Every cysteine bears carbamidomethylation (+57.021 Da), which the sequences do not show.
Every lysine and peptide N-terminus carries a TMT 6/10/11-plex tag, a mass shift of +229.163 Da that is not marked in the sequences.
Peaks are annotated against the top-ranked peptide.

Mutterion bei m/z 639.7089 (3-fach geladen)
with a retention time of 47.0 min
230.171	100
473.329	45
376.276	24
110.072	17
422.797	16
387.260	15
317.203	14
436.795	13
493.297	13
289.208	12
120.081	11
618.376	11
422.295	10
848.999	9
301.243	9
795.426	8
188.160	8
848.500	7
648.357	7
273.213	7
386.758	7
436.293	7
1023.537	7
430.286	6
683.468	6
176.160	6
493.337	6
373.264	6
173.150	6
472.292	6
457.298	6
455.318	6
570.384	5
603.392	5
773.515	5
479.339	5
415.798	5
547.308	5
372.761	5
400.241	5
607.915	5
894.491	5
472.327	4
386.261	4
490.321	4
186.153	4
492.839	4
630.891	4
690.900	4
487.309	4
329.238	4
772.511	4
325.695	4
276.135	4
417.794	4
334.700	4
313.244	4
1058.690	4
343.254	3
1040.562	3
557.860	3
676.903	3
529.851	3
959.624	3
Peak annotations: [(376.276, "y1 +K"), (473.329, "y2 +P"), (415.798, "y3^2+ +K"), (959.624, "y4 +E"), (1058.690, "y5 +V"), (529.851, "y5^2+"), (603.392, "y6^2+ +F"), (317.203, "b1 +S"), (455.318, "y2-H2O"), (400.241, "b2-CH4SO"), (547.308, "b3-CH4SO"), (648.357, "b4-CH4SO"), (795.426, "b5-CH4SO"), (894.491, "b6-CH4SO"), (1023.537, "b7-CH4SO"), (289.208, "a1"), (618.376, "prec-CH4SO^3+"), (120.081, "imm(F)"), (230.171, "whole tag")]
Possible sequences:
- SM[+15.9949]FTFVEKPK	secure
Mods: oxidation on M2
Elemental formula: C81[13C]12H148N15[15N]3O22S
Theoretical neutral mass: 1916.1050 Da
Matched intensity: 49%
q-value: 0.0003
Measured neutral mass: 1916.105 Da
Order taken from the database: M2-T4

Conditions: Organism of origin: Mus musculus. Conditions of this sample: material: skeletal muscle. Peptides were produced with trypsin as the protease. The mass spectrometer was Q Exactive HF.